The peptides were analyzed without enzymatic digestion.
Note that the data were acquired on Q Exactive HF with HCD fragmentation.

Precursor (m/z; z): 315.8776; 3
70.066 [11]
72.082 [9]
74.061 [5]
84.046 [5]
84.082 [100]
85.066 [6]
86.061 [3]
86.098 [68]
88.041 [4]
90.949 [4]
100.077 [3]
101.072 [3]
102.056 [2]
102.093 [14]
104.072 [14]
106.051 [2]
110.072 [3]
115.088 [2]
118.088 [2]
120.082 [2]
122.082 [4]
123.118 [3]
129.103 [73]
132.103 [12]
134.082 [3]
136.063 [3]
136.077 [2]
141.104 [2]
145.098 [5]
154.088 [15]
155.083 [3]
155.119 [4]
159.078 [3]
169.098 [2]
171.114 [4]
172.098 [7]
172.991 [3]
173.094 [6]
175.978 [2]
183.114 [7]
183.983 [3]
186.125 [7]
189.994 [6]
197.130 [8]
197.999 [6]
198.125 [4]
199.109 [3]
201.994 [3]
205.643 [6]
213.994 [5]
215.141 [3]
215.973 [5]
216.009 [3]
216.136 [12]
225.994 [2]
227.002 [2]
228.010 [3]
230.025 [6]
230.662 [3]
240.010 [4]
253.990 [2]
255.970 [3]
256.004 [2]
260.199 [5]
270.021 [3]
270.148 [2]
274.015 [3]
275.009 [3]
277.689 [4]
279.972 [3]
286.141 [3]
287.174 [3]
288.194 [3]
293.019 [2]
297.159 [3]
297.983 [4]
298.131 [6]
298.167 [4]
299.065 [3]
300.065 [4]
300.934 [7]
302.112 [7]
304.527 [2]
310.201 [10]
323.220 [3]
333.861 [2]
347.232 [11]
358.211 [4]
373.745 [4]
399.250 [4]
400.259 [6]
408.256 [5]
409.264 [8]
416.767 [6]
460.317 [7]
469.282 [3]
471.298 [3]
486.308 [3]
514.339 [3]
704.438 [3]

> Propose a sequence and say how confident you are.
#1 KATGKISKL - high, 95%

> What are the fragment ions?
74.061 = T immonium, 84.082 = K-NH3 immonium, 86.098 = L/I immonium, 132.103 = y1, 183.114 = b2-NH3, 230.662 = y4 2+, 260.199 = y2, 287.174 = internal-TGK, 310.201 = prec-NH3 3+, 323.220 = y6 2+, 347.232 = y3, 358.211 = b4, 373.745 = y7 2+, 399.250 = b8-NH3 2+, 400.259 = y8-H2O 2+, 409.264 = y8 2+, 460.317 = y4, 469.282 = b5-NH3, 486.308 = b5

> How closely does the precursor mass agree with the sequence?
Calc. m/z 315.8746, error +9.6 ppm.

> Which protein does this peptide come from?
RuvB-like 2 (RUVBL2, Q9Y230), residues 197 to 205.

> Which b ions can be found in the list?
b4 and b5.

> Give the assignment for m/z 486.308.
m/z 486.308 = b5; the first 5 residues (KATGK), charge 1+.